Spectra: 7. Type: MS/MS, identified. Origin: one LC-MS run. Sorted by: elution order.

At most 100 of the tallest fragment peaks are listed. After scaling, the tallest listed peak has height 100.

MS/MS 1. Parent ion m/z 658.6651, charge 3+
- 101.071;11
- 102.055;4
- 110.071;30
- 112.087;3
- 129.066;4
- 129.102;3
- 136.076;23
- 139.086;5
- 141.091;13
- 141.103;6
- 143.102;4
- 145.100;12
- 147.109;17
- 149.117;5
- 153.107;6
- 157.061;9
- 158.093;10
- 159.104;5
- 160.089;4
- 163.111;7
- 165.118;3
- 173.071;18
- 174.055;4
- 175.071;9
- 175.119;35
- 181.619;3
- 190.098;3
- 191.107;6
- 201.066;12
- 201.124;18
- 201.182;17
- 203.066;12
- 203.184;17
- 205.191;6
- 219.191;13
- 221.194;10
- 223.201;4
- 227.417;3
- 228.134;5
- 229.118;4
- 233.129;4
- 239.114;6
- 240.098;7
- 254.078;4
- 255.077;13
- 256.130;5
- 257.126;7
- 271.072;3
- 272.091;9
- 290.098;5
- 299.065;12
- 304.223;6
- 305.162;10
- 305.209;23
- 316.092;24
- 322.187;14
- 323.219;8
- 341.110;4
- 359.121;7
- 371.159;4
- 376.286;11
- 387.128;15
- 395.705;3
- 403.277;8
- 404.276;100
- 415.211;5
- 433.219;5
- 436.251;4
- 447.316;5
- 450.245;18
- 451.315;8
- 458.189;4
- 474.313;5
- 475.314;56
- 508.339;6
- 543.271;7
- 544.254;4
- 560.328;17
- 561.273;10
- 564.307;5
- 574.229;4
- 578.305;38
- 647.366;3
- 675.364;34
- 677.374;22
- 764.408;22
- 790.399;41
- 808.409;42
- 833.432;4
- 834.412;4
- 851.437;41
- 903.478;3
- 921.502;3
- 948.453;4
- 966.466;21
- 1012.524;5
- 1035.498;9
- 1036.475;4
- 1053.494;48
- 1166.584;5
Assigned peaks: y1 at 175.12, y2 at 322.19, y3 at 450.25, y4 at 578.31, y5 at 677.37, y6 at 764.41, y7 at 851.44, y8 at 966.47, y9 at 1053.49, y10 at 1166.58, b1 at 404.28, b2 at 475.31, b4 at 808.41, b5 at 921.50, y1-NH3 at 158.09, y2-NH3 at 305.16, y3-NH3 at 433.22, y4-NH3 at 561.27, y7-H2O at 833.43, y7-NH3 at 834.41, y8-H2O at 948.45, y9-H2O at 1035.50, y9-NH3 at 1036.48, b4-H2O at 790.40, b5-H2O at 903.48, a1 at 376.29, int. SS-H2O at 157.06, int. SS at 175.07, int. IS at 201.12, int. SD at 203.07, int. VQ at 228.13, int. DI at 229.12, int. QQ at 257.13, int. SDS at 290.10, immonium Q at 101.07, immonium R-NH3 at 112.09
Peptide candidates:
1. (+304.21)-VAW(+31.99)DISDSSVQQFR (prob. 90%)
PTMs: an iTRAQ 8-plex tag on the N-terminus and dioxidation on W3
Mass error: -3.2 ppm
Measured neutral mass: 1972.973 Da

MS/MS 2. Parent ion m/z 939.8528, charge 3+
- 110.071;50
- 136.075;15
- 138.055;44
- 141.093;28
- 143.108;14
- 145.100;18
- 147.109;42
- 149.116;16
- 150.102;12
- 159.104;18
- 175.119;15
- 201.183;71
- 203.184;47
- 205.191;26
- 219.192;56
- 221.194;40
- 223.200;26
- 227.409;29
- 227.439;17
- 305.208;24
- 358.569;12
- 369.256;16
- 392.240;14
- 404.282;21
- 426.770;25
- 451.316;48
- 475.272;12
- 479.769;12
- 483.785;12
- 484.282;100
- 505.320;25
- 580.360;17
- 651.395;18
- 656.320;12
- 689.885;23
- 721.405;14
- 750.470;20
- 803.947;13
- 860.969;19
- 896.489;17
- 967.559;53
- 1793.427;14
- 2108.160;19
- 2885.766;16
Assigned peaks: y1 at 451.32, y2 at 580.36, y3 at 651.40, y4 at 750.47, b1++ at 369.26, b2++ at 426.77, b3 at 967.56, b3++ at 484.28, b7++ at 689.89, b9++ at 803.95, b10++ at 860.97, b11++ at 896.49
Peptide candidates:
1. (+304.21)-K(+304.21)DDPVTNLN(+0.98)NAFEVAEK(+304.21) (prob. 90%)
PTMs: an iTRAQ 8-plex tag on the N-terminus, an iTRAQ 8-plex tag on K1, deamidation on N9 and an iTRAQ 8-plex tag on K17
Mass error: +1.5 ppm
Measured neutral mass: 2816.537 Da

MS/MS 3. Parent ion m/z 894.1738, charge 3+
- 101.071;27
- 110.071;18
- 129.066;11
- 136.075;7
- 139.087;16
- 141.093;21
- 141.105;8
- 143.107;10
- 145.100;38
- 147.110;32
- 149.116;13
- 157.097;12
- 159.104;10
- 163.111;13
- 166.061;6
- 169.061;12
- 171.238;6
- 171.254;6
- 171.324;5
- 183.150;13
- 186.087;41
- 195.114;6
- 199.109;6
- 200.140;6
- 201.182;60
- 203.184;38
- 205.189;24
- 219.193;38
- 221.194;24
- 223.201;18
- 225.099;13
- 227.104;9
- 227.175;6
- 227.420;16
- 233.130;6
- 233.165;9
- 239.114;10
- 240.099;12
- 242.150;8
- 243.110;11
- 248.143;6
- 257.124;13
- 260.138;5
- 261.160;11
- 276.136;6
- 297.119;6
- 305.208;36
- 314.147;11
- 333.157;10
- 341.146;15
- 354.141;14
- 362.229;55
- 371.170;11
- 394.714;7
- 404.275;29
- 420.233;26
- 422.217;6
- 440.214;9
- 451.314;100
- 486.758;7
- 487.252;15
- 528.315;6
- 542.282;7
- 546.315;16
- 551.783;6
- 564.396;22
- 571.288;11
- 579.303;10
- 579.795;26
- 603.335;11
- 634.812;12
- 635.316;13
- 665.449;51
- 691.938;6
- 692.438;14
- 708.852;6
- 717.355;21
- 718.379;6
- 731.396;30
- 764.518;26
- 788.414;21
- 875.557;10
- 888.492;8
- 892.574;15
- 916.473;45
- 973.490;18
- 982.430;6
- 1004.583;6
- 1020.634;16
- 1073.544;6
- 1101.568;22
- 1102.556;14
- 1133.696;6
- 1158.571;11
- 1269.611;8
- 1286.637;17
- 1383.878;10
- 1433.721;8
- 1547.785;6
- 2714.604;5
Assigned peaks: y1 at 451.31, y2 at 564.40, y3 at 665.45, y4 at 764.52, y5 at 892.57, y6 at 1020.63, y7 at 1133.70, b1 at 362.23, b3 at 546.32, b4 at 603.34, b5 at 731.40, b6 at 788.41, b7 at 916.47, b8 at 973.49, b9 at 1101.57, b10 at 1158.57, b11 at 1286.64, b12 at 1433.72, y5-NH3 at 875.56, b3-H2O at 528.32, b11-NH3 at 1269.61, immonium Q at 101.07, cleaved tag at 305.21
Peptide candidates:
1. (+304.21)-GPSGQGQGQGQFLIQQVTLK(+304.21) as its M+1 isotope (prob. 99%)
PTMs: an iTRAQ 8-plex tag on the N-terminus and an iTRAQ 8-plex tag on K20
Measured neutral mass: 2679.500 Da (M+1 peak)

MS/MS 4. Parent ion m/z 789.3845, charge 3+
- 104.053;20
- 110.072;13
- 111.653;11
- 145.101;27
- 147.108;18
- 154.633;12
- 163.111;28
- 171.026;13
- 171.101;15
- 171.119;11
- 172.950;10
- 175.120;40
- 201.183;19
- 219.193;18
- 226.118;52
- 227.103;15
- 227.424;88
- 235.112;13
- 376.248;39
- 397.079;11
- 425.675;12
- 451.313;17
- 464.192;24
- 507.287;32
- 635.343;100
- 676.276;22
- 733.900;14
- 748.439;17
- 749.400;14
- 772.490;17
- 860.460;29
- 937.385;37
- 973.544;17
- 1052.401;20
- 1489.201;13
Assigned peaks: y1 at 175.12, y3 at 464.19, y5 at 676.28, y7 at 937.39, y8 at 1052.40, b1 at 376.25, b2 at 507.29, b3 at 635.34, b5 at 860.46, b6 at 973.54, int. QP at 226.12, immonium M at 104.05
Peptide candidates:
1. (+304.21)-AMQPQILEVN(+0.98)FNPDC(+57.02)ER (prob. 90%)
PTMs: an iTRAQ 8-plex tag on the N-terminus, deamidation on N10 and carbamidomethylation on C15
Mass error: -1.4 ppm
Measured neutral mass: 2365.132 Da

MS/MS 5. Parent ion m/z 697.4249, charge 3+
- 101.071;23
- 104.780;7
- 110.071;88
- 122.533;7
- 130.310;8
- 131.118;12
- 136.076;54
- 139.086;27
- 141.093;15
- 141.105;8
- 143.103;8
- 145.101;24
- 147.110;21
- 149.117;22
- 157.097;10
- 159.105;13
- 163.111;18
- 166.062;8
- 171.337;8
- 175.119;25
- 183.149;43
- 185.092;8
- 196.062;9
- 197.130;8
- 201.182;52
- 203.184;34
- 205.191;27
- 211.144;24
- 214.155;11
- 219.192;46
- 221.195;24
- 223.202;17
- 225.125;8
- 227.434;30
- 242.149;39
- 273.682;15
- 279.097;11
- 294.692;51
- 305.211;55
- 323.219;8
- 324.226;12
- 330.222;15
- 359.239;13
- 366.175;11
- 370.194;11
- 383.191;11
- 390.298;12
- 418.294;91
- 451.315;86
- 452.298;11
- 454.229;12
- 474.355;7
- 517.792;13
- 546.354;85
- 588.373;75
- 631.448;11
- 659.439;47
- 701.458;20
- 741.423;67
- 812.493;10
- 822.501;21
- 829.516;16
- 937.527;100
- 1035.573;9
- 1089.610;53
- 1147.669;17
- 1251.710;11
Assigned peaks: y1 at 451.32, y2 at 588.37, y2++ at 294.69, y3 at 701.46, y4 at 829.52, b1 at 418.29, b2 at 546.35, b3 at 659.44, b4 at 822.50, b5 at 937.53, b7 at 1147.67, y4-NH3 at 812.49, a1 at 390.30, a3 at 631.45, int. PI-CO at 183.15, int. PI at 211.14, int. QL-CO at 214.16, int. QL at 242.15, int. YD at 279.10, int. PIL at 324.23, immonium Q at 101.07, immonium H at 110.07, immonium Y at 136.08, cleaved tag at 305.21
Peptide candidates:
1. (+304.21)-IQLYDPILQIHK(+304.21) as its M+1 isotope (prob. 99%)
PTMs: an iTRAQ 8-plex tag on the N-terminus and an iTRAQ 8-plex tag on K12
Measured neutral mass: 2089.253 Da (M+1 peak)

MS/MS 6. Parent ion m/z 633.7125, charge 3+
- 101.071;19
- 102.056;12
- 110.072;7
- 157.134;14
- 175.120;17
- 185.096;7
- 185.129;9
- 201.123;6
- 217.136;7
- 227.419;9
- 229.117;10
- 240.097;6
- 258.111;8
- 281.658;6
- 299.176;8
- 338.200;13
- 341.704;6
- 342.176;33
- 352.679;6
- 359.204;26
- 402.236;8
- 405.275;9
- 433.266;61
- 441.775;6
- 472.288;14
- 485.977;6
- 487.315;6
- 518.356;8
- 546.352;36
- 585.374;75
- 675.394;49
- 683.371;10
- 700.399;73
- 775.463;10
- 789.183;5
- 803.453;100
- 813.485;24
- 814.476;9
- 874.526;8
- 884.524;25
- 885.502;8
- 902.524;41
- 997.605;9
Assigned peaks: y1 at 175.12, y3 at 359.20, y4 at 472.29, y5 at 585.37, y6 at 700.40, y7 at 813.49, y8 at 884.52, y9 at 997.61, b1 at 433.27, b2 at 546.35, b3 at 675.39, b4 at 803.45, b5 at 902.52, y3-NH3 at 342.18, y6-NH3 at 683.37, y6-H2O++ at 341.70, b5-NH3 at 885.50, a1 at 405.28, a2 at 518.36, a4 at 775.46, a5 at 874.53, int. IA-CO at 157.13, int. IA at 185.13, int. IN(+0.98)-CO at 201.12, int. IN(+0.98) at 229.12, int. EQ-H2O at 240.10, int. EQ at 258.11, immonium Q at 101.07, immonium E at 102.06
Peptide candidates:
1. (+304.21)-QLEQVIAIN(+0.98)LLPSR (prob. 99%)
PTMs: an iTRAQ 8-plex tag on the N-terminus and deamidation on N9
Mass error: +0.7 ppm
Measured neutral mass: 1898.116 Da

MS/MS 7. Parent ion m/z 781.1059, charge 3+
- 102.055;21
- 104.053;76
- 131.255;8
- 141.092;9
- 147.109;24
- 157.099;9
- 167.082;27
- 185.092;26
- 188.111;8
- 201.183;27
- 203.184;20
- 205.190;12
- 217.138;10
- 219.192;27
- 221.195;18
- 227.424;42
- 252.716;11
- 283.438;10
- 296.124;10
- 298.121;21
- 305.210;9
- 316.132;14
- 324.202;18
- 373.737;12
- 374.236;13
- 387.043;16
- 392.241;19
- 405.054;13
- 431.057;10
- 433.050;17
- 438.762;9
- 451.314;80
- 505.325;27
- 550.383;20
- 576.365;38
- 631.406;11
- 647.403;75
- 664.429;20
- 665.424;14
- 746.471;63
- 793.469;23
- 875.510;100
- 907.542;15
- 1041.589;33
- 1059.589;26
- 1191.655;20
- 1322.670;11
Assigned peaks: y1 at 451.31, y2 at 550.38, y3 at 664.43, y4 at 793.47, b1 at 392.24, b2 at 505.33, b3 at 576.37, b4 at 647.40, b5 at 746.47, b6 at 875.51, b8 at 1059.59, y3-NH3++ at 324.20, b8-H2O at 1041.59, int. PS-H2O at 167.08, int. PS at 185.09, int. PSM-H2O at 298.12, int. PSM at 316.13, immonium E at 102.06, immonium M at 104.05, cleaved tag at 305.21
Peptide candidates:
1. (+304.21)-SLAAVEPSMMLLENVK(+304.21) as its M+1 isotope (prob. 99%)
PTMs: an iTRAQ 8-plex tag on the N-terminus and an iTRAQ 8-plex tag on K16
Measured neutral mass: 2340.296 Da (M+1 peak)

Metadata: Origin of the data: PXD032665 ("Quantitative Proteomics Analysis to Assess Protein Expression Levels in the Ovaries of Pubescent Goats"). Origin (species): Capra hircus. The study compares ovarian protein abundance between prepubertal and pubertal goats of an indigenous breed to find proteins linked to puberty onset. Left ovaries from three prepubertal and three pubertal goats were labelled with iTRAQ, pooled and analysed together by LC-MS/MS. Experimental condition: strain: Anhui white goat; material: ovary; itraq mix: prepubertal and pubertal ovaries. Digestion enzyme: trypsin. Acquisition was done on Q Exactive HF.